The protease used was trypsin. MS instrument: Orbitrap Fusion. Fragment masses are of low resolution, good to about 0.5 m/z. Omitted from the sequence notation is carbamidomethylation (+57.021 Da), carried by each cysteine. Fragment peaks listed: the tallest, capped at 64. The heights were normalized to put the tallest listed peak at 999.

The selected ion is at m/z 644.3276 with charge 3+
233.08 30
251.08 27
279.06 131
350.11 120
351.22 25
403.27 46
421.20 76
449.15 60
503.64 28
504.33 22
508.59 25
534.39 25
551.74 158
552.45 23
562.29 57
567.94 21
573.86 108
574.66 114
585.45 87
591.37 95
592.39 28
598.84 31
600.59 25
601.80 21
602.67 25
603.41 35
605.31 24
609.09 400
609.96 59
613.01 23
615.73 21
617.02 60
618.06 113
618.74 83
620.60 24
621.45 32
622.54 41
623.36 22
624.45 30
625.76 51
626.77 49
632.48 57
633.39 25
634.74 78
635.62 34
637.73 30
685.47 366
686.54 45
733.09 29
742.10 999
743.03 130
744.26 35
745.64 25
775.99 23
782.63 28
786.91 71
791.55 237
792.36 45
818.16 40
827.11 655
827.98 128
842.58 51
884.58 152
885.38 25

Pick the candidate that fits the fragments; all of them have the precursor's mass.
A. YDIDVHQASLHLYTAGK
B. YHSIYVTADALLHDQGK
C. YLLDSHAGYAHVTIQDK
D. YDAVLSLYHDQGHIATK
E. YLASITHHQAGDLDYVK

Pick D, YDAVLSLYHDQGHIATK. Ion matches (b and y): 4 for A, 6 for B, 6 for C, 13 for D and 7 for E.

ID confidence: 99%
Assignments: 742.10 y13²⁺; 827.11 y15²⁺; 685.47 y12²⁺; 791.55 y14²⁺; 551.74 y15³⁺; 884.58 y16²⁺; 279.06 b2; 350.11 b3; 585.45 y10²⁺; 449.15 b4; 562.29 b5; 251.08 a2; 351.22 b3+i